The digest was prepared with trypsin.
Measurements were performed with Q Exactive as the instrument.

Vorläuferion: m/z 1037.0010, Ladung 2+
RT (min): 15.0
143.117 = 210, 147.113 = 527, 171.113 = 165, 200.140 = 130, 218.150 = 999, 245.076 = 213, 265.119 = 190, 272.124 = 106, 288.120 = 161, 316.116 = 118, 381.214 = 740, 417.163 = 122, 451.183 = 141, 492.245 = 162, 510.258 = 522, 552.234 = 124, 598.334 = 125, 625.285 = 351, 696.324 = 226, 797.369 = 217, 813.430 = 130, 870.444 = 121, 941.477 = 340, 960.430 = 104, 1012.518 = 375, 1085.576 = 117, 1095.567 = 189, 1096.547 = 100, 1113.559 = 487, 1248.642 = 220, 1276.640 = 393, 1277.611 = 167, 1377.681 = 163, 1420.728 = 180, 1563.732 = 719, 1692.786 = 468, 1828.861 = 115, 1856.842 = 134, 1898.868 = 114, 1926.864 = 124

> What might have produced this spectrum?
AVAEARQSGAATYTADEYAK
Chance of being right: 99%
Not ruled out: nothing close

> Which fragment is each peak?
* 143.117 = a2
* 147.113 = y1
* 171.113 = b2
* 200.140 = y2-18
* 218.150 = y2
* 245.076 = internal DE
* 265.119 = internal TY
* 272.124 = internal AEA
* 288.120 = internal TAD
* 316.116 = internal ADE
* 381.214 = y3
* 417.163 = internal TADE
* 451.183 = internal YTAD
* 492.245 = y4-18
* 510.258 = y4
* 598.334 = b6
* 625.285 = y5
* 696.324 = y6
* 797.369 = y7
* 813.430 = b8
* 870.444 = b9
* 941.477 = b10
* 960.430 = y8
* 1012.518 = b11
* 1085.576 = a12
* 1095.567 = b12-18
* 1096.547 = b12-17
* 1113.559 = b12
* 1248.642 = a13
* 1276.640 = b13
* 1377.681 = b14
* 1563.732 = b16
* 1692.786 = b17
* 1926.864 = b19

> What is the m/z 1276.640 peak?
The peak at m/z 1276.640 comes from b13, that is, the first 13 residues (AVAEARQSGAATY), charge 1+.

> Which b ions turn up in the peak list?
b2, b6, b8, b9, b10, b11, b12, b13, b14, b16, b17 and b19.

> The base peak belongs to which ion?
The annotation at m/z 218.150 is y2, which stands for the last 2 residues (AK), charge 1+.

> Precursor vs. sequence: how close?
We calculate m/z 1036.9978, so the error is +3.1 ppm.